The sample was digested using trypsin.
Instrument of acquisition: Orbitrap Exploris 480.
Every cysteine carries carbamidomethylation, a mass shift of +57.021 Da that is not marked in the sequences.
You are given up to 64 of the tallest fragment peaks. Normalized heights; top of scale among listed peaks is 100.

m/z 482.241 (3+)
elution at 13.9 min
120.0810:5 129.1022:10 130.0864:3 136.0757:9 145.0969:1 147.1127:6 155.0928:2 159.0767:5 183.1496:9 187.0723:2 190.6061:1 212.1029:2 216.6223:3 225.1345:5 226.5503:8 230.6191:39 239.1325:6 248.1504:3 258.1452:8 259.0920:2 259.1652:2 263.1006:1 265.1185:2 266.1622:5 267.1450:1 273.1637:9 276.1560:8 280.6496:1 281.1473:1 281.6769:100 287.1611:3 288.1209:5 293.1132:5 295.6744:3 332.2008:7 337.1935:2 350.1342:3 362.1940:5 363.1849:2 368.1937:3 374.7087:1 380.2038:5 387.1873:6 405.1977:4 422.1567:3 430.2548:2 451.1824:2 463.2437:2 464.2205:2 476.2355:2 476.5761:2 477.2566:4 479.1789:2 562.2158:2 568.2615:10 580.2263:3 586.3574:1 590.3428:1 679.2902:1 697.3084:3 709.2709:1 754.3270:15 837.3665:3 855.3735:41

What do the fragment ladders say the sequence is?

For the precursor at m/z 482.241 in charge state 3+, the neutral mass is 1443.701 Da.

y ions read from the C-terminal end; the starting point is water plus a proton (19.018):
y1 147.1127: +128.0949 = K
y2 276.1560: +129.0433 = E
y3 405.1977: +129.0417 = E
y4 568.2615: +163.0638 = Y
y5 697.3084: +129.0469 = E
y6 754.3270: +57.0186 = G
y7 855.3735: +101.0465 = T
Whole peptide (MH+) minus the last y ion: 589.33 = a gap that this step does not resolve

Starting from a proton (1.007), the b series reads from the N-terminus:
b2 266.1622: +265.1549 = a gap, perhaps H + K
b3 380.2038: +114.0416 = N
b4 477.2566: +97.0528 = P
b5 590.3428: +113.0862 = L/I

So far the sequence reads [265.1549 Da]NPLTGEYEEK, with masses in place of the unread parts. I and L are not distinguished.

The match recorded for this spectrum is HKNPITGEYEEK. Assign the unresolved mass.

Gap 265.1549 -> HK (265.154)
Its calculated mass is 1443.699 Da, and the precursor gives 1443.701.

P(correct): 0.99
Peak labels:
- y1, 147.1127
- y2, 276.1560
- y3, 405.1977
- y4, 568.2615
- y5, 697.3084
- y6, 754.3270
- y7, 855.3735
- b2, 266.1622
- b3, 380.2038
- b3 2+, 190.6061
- b4, 477.2566
- b4 2+, 239.1325
- b5, 590.3428
- b5 2+, 295.6744
- b7 2+, 374.7087
- y1-H2O, 129.1022
- y1-NH3, 130.0864
- y2-H2O, 258.1452
- y3-H2O, 387.1873
- y5-H2O, 679.2902
- y7-H2O, 837.3665
- b2-H2O, 248.1504
- b3-H2O, 362.1940
- b4-NH3 2+, 230.6191
- b5-NH3 2+, 287.1611
- b6-H2O 2+, 337.1935
- precursor-H2O 3+, 476.2355
- internal TG, 159.0767
- internal GE, 187.0723
- internal NP, 212.1029
- internal EE, 259.0920
- internal EY-CO, 265.1185
- internal TGE, 288.1209
- internal EY, 293.1132
- internal GEY, 350.1342
- internal EYE, 422.1567
- internal TGEY, 451.1824
- internal GEYE, 479.1789
- Imm-Y, 136.0757